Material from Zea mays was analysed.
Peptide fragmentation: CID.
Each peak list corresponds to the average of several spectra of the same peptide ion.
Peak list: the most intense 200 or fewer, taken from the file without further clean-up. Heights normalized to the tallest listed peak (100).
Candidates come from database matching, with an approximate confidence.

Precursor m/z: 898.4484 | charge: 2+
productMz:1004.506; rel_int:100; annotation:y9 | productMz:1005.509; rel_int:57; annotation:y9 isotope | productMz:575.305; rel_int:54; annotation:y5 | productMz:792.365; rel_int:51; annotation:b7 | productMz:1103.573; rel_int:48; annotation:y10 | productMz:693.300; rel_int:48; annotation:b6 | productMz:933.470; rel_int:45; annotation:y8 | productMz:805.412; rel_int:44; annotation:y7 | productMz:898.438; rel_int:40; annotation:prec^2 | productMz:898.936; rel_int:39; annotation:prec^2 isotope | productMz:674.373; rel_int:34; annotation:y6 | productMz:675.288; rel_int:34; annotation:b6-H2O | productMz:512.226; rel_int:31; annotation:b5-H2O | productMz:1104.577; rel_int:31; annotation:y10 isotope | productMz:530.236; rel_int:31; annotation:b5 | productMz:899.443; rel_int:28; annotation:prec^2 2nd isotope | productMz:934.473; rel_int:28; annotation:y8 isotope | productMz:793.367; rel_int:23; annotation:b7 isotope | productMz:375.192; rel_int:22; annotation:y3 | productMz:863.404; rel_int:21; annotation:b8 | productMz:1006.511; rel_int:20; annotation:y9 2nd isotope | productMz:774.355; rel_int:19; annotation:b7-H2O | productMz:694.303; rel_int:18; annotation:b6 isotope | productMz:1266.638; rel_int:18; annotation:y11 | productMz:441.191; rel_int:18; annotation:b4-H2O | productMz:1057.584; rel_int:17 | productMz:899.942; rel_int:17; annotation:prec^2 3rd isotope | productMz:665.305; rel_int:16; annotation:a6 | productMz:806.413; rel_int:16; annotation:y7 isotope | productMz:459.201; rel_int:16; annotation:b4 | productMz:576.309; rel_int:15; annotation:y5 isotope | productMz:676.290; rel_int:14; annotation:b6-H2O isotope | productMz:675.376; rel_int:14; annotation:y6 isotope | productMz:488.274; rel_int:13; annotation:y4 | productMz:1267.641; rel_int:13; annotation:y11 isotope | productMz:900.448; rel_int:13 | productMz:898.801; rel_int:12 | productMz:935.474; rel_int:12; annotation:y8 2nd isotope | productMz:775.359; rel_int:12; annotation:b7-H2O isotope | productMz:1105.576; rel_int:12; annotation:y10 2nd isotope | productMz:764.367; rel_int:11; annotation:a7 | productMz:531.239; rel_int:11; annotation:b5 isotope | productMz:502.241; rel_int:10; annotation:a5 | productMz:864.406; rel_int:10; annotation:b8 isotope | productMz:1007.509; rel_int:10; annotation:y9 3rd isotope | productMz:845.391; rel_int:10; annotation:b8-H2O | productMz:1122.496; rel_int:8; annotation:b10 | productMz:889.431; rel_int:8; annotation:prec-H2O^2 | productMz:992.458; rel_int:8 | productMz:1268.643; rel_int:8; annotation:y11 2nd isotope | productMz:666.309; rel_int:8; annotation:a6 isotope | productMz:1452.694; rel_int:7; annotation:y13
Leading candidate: ETLDAYVAQMVSLAER - confident, 99%
Modified residues: none
Intensity explained: 96%
Bond coverage: 11 of 15